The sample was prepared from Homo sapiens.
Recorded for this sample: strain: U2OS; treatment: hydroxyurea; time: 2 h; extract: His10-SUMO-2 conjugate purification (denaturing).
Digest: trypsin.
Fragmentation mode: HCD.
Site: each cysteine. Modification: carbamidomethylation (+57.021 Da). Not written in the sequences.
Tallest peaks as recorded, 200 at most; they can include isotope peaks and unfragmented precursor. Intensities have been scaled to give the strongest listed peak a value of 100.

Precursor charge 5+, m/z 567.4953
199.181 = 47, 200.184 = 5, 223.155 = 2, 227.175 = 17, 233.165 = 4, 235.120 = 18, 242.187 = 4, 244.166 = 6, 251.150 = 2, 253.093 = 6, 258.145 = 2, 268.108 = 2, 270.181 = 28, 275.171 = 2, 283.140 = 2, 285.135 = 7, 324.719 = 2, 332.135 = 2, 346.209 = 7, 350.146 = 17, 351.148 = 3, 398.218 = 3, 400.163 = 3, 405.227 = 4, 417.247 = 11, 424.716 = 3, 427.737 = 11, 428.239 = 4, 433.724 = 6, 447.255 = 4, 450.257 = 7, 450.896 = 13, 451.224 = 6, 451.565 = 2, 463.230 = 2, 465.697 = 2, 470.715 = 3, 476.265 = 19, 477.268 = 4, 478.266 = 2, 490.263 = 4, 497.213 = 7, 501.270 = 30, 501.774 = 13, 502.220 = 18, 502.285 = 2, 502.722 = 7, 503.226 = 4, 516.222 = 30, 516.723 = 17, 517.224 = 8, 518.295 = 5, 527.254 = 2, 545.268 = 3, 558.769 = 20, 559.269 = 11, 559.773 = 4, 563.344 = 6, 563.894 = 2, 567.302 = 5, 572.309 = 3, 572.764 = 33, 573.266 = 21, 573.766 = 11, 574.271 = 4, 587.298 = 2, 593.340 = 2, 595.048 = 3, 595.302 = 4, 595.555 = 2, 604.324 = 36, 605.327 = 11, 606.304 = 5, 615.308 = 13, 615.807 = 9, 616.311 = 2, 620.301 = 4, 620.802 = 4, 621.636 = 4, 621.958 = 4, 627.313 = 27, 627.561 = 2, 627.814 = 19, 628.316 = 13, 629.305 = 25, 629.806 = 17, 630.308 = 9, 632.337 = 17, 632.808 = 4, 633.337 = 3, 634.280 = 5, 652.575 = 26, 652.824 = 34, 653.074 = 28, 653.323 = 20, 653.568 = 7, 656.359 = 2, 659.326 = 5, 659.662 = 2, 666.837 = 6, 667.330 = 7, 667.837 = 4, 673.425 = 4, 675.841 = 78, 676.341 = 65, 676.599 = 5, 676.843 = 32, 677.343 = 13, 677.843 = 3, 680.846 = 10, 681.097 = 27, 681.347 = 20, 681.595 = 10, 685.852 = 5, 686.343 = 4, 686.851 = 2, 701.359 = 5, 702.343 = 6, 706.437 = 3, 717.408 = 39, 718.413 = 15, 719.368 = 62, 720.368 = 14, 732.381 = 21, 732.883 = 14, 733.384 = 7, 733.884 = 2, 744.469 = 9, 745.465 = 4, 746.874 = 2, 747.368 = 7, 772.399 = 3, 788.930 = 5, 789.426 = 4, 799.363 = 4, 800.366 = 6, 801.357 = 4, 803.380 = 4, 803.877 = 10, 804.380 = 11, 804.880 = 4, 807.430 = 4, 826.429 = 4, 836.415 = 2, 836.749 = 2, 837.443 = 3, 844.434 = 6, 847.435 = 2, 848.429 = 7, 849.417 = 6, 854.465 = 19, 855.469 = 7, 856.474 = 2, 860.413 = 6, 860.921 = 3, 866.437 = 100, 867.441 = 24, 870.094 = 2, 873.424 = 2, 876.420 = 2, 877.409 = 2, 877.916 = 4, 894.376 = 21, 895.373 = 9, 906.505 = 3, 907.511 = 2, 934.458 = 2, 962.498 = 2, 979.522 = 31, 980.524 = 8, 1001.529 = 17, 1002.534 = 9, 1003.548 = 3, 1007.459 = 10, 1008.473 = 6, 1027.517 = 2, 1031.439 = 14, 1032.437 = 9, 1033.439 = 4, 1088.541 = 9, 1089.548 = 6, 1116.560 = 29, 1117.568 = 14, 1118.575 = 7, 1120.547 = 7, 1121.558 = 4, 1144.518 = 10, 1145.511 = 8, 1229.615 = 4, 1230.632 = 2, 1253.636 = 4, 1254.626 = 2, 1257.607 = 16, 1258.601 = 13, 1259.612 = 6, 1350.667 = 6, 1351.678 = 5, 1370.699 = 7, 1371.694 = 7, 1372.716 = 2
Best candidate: ILTEFREACHIIPHDFHLQAMVR
Confidence: 0.99
Mods: only the fixed ones | Formula: C127H197N37O33S2 | Error: +3.0 ppm | Taxon: Homo sapiens | Precursor neutral mass: 2832.440 Da
Matched peaks:
| m/z | ion |
|---|---|
| 675.84 | y11 2+ |
| 676.34 | y11 2+ M+1 |
| 199.18 | a2 |
| 717.41 | y6 |
| 676.84 | y11 2+ M+2 |
| 501.27 | y8 2+ |
| 1116.56 | y9 |
| 627.31 | y10 2+ |
| 629.31 | b10 2+ |
| 732.38 | y12 2+ |
| 627.81 | y10 2+ M+1 |
| 854.47 | y7 |
| 476.27 | y4 |
| 629.81 | b10 2+ M+1 |
| 227.18 | b2 |
| 1001.53 | y8 |
| 350.15 | int(PHD) |
| 1257.61 | b10 |
| 718.41 | y6 M+1 |
| 732.88 | y12 2+ M+1 |
| 1117.57 | y9 M+1 |
| 1258.60 | b10 M+1 |
| 450.90 | y11 3+ |
| 677.34 | y11 2+ M+3 |
| 501.77 | y8 2+ M+1 |
| 628.32 | y10 2+ M+2 |
| 427.74 | y7 2+ |
| 630.31 | b10 2+ M+2 |
| 1002.53 | y8 M+1 |
| 733.38 | y12 2+ M+2 |
| 1370.70 | b11 |
| 855.47 | y7 M+1 |
| 667.33 | y11-NH3 2+ |
| 1120.55 | b9 |
| 1371.69 | b11 M+1 |
| 497.21 | int(PHDF) |
| 1118.58 | y9 M+2 |
| 1259.61 | b10 M+2 |
| 666.84 | y11-H2O 2+ |
| 1350.67 | y11 |
| 685.85 | b11 2+ |
| 1351.68 | y11 M+1 |
| 200.18 | a2 M+1 |
| 788.93 | y13 2+ |
| 428.24 | y7 2+ M+1 |
| 667.84 | y11-NH3 2+ M+1 |
| 620.30 | b10-H2O 2+ |
| 477.27 | y4 M+1 |
| 405.23 | y3 |
| 620.80 | b10-H2O 2+ M+1 |
| 1229.62 | a10 |
| 1121.56 | b9 M+1 |
| 789.43 | y13 2+ M+1 |
| 837.44 | y7-NH3 |
| 400.16 | int(HDF) |
| 351.15 | int(PHD) M+1 |
| 398.22 | int(FHL) |
| 463.23 | int(IPHD) |
| 587.30 | y5-NH3 |
| 733.88 | y12 2+ M+3 |
| 563.89 | prec-H2O 5+ |
| 856.47 | y7 M+2 |